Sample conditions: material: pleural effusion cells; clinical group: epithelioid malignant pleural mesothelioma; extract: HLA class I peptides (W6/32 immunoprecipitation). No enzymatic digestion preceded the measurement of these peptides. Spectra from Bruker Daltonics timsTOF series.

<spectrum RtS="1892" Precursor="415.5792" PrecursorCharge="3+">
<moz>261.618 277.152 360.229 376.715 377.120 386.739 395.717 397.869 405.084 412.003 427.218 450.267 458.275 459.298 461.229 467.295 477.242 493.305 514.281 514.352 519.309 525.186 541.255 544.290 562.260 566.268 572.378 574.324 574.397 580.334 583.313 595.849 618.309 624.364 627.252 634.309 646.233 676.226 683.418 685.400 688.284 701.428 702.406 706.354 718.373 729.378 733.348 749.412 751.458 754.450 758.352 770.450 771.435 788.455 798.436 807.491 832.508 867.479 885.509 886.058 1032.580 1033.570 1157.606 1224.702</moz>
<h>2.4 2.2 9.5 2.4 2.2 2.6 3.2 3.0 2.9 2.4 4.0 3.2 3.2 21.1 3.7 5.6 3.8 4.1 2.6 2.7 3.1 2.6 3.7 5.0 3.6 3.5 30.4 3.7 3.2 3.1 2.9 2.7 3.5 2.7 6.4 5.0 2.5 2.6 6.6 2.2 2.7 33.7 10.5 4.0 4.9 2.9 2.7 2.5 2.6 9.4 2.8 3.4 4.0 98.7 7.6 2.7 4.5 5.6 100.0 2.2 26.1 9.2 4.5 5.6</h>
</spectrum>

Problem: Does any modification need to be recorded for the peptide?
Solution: None to report.

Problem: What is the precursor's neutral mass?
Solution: 1243.716 Da [(m/z − 1.00728) × 3].

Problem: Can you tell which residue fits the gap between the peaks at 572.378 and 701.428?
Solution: The gap comes to 129.050. The residue that fits is glutamate (E), residue mass 129.043.

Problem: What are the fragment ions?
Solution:
m/z 459.298: y4
m/z 572.378: y5 +I
m/z 701.428: y6 +E
m/z 788.455: y7 +S
m/z 1032.580: y9 +FP
m/z 360.229: b3 +LVF
m/z 885.509: b8
m/z 683.418: y6-18
m/z 770.450: y7-18
m/z 771.435: y7-17
m/z 867.479: b8-18
m/z 427.218: int(PSEI)
m/z 583.313: int(PSEIVG)
m/z 1033.570: y9 isotope

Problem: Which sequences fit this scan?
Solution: LVFPSEIVGKR [0.99]

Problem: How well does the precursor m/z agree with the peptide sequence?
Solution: The calculated m/z is 415.5836, so the error is -10.5 ppm.

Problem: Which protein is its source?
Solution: Small ribosomal subunit protein eS7 (RPS7, P62081), residues 133 to 143.